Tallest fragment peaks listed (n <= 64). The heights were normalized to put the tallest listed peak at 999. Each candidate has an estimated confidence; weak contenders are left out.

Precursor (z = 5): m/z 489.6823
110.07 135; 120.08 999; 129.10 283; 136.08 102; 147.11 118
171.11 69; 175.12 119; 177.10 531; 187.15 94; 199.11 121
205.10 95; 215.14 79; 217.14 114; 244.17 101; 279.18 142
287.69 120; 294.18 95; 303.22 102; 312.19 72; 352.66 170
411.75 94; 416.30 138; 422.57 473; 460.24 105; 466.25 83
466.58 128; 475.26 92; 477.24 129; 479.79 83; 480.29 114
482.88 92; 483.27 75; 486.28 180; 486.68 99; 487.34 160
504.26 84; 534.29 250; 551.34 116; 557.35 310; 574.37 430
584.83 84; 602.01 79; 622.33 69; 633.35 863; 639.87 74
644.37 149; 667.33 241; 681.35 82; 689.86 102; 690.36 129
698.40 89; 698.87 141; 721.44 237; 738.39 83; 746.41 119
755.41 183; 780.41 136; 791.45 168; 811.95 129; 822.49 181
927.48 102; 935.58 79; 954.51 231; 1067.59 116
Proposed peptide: KRDLQTSTHVETLLTFSALKR
Confidence in the match: near certain
Formula: C107H182N32O33; Mass error: +8.3 ppm; Share of listed intensity explained: 48%; Bonds covered: 12 of 20; Species: Homo sapiens; Precursor neutral mass: 2443.375 Da; Order taken from the database: K1-Q5, T6-H9, E11-T12
Fragment annotation: {"175.12": "y(1)", "303.22": "y(2)", "416.30": "y(3)", "487.34": "y(4)", "244.17": "y(4)^2", "574.37": "y(5)", "287.69": "y(5)^2", "721.44": "y(6)", "822.49": "y(7)", "411.75": "y(7)^2", "935.58": "y(8)", "639.87": "y(11)^2", "602.01": "y(16)^3", "534.29": "b(9)^2", "698.87": "b(12)^2", "466.25": "b(12)^3", "755.41": "b(13)^2", "811.95": "b(14)^2", "557.35": "y(5)-NH3", "279.18": "y(5)-NH3^2", "689.86": "b(12)-H2O^2", "690.36": "b(12)-NH3^2", "746.41": "b(13)-H2O^2", "486.28": "p-NH3^5", "187.15": "int. TL-CO", "215.14": "int. TL", "110.07": "Imm-H", "120.08": "Imm-F", "466.58": "b(12)^3 M+1"}

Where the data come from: Sample species: Homo sapiens. Digested with trypsin. Ion dissociation was performed by HCD.